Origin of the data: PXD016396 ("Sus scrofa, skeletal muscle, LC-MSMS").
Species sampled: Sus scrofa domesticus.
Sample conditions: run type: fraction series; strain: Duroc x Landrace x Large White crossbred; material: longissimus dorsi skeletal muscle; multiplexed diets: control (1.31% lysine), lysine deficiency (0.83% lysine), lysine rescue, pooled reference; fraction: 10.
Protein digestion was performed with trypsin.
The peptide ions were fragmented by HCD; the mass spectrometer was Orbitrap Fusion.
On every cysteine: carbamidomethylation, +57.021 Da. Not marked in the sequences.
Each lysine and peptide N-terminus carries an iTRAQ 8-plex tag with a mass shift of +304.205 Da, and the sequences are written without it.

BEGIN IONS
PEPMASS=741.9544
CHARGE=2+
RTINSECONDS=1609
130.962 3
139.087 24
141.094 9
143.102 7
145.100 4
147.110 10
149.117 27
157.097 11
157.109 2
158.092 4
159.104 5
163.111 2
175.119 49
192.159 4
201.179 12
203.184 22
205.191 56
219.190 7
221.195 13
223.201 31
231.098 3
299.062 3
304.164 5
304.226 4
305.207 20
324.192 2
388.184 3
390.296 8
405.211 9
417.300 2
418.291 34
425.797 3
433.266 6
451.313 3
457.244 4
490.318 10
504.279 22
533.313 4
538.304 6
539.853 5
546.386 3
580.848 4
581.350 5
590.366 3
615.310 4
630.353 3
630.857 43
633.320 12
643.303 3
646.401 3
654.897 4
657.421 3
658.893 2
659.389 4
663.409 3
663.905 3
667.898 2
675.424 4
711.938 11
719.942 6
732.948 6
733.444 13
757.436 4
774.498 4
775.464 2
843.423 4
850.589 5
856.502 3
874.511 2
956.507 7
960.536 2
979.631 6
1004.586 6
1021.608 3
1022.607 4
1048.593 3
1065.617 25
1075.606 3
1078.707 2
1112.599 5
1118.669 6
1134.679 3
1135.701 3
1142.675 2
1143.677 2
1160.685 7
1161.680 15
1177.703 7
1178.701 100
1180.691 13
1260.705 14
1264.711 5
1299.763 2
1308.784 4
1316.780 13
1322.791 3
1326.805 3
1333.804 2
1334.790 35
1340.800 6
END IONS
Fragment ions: y1-H2O = 157.109 | y1-NH3 = 158.092 | y1 = 175.119 | y2 = 304.164 | y3-NH3 = 388.184 | a1 = 390.296 | y3 = 405.211 | b1 = 418.291 | y4 = 504.279 | y6++ = 533.313 | b4++ = 539.853 | y5-H2O = 615.310 | y5 = 633.320 | b6-NH3++ = 646.401 | b6++ = 654.897 | precursor-H2O++ = 732.948 | precursor-NH3++ = 733.444 | b2 = 850.589 | b3 = 979.631 | y6-NH3 = 1048.593 | y6 = 1065.617 | b4 = 1078.707 | b6 = 1308.784
Putative peptide: IKEVTER
Assignment confidence: secure, 98%
Backbone bonds with an ion: 6 of 6
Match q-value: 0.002
Observed mass: 1481.894 Da
Order not fixed by the main ion series: none